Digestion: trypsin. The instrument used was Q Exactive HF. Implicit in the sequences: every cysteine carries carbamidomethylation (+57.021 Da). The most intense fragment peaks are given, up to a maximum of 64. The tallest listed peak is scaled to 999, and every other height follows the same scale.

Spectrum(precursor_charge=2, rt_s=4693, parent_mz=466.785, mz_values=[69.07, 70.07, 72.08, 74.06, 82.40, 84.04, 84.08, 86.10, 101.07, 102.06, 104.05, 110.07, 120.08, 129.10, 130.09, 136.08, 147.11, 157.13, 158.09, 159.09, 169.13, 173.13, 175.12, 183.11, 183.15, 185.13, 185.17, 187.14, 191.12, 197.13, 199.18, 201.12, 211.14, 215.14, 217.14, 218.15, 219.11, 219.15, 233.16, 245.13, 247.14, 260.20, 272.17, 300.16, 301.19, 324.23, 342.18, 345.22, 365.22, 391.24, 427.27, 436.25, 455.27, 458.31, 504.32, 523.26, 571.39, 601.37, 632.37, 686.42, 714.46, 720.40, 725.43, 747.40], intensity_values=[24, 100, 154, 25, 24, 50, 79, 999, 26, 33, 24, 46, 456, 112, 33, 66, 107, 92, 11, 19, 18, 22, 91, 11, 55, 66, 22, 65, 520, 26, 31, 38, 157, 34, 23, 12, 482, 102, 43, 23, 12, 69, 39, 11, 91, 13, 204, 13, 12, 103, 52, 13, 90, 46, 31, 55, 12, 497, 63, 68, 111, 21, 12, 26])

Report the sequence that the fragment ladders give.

Neutral mass 931.555 Da (precursor m/z 466.785, 2+).

With water plus a proton (19.018) as the starting point, the y ladder from the C-terminus reads:
y1 147.11: +128.09 = K
y2 260.20: +113.09 = L/I
y3 391.24: +131.04 = M
y4 504.32: +113.08 = L/I
y5 601.37: +97.05 = P
y6 714.46: +113.09 = L/I
Subtracting the last y ion from MH+: 218.10 = a gap consistent with A + F

Sequence with mass gaps: (218.10 Da)LPLMLK. Each L may be isoleucine.

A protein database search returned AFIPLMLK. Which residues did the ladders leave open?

AF accounts for the 218.10 gap (calc. 218.106).
The whole peptide comes to 931.556 Da, against 931.555 measured.

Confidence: 99%
Matched peaks:
* 70.07 = immonium P
* 84.08 = immonium K-NH3
* 86.10 = immonium L/I
* 104.05 = immonium M
* 120.08 = immonium F
* 129.10 = y1-H2O
* 130.09 = y1-NH3
* 147.11 = y1
* 183.15 = internal-IP-CO
* 191.12 = a2
* 211.14 = internal-IP
* 217.14 = internal-LM-CO
* 219.11 = b2
* 245.13 = internal-LM
* 260.20 = y2
* 301.19 = y5 2+
* 324.23 = internal-IPL
* 342.18 = internal-PLM
* 391.24 = y3
* 455.27 = internal-IPLM
* 504.32 = y4
* 601.37 = y5
* 714.46 = y6